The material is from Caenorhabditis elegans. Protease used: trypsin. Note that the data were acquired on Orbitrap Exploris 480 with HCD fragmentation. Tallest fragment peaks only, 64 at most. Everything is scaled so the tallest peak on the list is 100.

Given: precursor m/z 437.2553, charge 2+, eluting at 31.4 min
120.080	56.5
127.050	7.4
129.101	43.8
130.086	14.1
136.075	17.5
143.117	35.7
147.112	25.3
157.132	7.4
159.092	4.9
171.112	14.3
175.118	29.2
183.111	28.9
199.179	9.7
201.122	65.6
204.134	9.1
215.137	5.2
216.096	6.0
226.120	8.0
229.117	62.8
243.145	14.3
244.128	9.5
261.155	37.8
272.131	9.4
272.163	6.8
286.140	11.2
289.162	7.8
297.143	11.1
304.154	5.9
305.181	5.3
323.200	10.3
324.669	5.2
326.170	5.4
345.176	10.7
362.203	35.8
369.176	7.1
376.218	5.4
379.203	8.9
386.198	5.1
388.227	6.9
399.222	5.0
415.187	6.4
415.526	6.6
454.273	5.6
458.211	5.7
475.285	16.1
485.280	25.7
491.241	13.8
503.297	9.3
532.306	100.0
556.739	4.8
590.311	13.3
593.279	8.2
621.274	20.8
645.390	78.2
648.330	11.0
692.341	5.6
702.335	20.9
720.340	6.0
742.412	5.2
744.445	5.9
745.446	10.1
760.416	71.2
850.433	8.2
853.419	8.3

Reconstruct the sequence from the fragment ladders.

Since the precursor at m/z 437.2553 has charge 2+, its neutral mass is 872.496 Da.

The y-ion series, read from the C-terminus, with a start of 19.018 (water plus a proton):
y1 147.112: +128.094 = K
y2 261.155: +114.043 = N
y3 362.203: +101.048 = T
y4 475.285: +113.082 = L/I
y5 532.306: +57.021 = G
y6 645.390: +113.084 = L/I
y7 760.416: +115.026 = D
Gap between the last y ion and the whole peptide (MH+): 113.09 = L/I

b ions in order from the N-terminus, measured from a proton (1.007):
b2 229.117: +228.110 = a gap consistent with D + L/I, or E + V, or M + P
b4 399.222: +170.105 = a gap consistent with A + V, or G + L/I

The peptide assignment is LDIGLTNK, for which the calculated mass is 872.497 Da. Note that the steps do not separate L from I.

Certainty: 0.99
Peaks accounted for:
y1+: 147.11
y2+: 261.16
y3+: 362.20
y4+: 475.29
y5+: 532.31
y6+: 645.39
y6++: 323.20
y7+: 760.42
b2+: 229.12
b4+: 399.22
y1-H2O+: 129.10
y1-NH3+: 130.09
y2-H2O+: 243.15
y2-NH3+: 244.13
y3-NH3+: 345.18
y7-H2O+: 742.41
a2+: 201.12
internal IG-CO: 143.12
internal IG: 171.11
internal LT: 215.14
internal TN: 216.10
internal DIG: 286.14